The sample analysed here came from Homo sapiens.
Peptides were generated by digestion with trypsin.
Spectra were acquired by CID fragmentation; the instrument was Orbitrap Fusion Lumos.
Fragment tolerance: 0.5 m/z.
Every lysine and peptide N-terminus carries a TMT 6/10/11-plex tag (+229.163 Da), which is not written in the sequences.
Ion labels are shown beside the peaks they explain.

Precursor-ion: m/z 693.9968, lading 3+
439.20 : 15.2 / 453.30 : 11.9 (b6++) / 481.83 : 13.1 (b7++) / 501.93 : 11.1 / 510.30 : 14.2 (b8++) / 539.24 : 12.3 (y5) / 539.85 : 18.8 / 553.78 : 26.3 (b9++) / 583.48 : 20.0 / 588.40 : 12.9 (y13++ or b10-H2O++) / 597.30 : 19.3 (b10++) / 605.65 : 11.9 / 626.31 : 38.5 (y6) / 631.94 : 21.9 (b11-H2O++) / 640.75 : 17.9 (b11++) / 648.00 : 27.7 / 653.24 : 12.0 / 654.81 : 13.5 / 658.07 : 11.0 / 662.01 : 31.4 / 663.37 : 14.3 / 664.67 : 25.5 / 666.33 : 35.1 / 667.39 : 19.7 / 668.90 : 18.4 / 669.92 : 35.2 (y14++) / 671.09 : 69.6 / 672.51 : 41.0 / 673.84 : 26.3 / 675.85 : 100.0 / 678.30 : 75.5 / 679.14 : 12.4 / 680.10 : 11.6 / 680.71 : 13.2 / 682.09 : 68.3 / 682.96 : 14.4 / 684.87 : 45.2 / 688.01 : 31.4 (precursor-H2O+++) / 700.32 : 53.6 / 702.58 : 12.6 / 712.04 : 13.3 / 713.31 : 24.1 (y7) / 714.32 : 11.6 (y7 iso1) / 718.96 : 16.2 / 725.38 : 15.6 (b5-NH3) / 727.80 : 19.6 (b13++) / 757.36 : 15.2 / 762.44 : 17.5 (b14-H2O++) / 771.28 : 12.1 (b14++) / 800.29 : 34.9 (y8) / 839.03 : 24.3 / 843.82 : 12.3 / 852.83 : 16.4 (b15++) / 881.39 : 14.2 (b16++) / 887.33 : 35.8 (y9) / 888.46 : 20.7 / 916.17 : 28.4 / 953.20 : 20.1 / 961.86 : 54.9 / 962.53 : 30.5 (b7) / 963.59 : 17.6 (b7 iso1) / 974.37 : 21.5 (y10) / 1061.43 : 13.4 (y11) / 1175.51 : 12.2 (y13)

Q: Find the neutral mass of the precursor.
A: (m/z − 1.00728) × 3 = 2078.969 Da.

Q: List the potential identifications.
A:
- RNQGGYGGSSSSSSYGSGR (99%)

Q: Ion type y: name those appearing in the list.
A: y5, y6, y7, y8, y9, y10, y11, y13 and y14.

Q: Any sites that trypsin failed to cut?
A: Count: 1. Location: after R1.

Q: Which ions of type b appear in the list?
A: b6, b7, b8, b9, b10, b11, b13, b14, b15 and b16.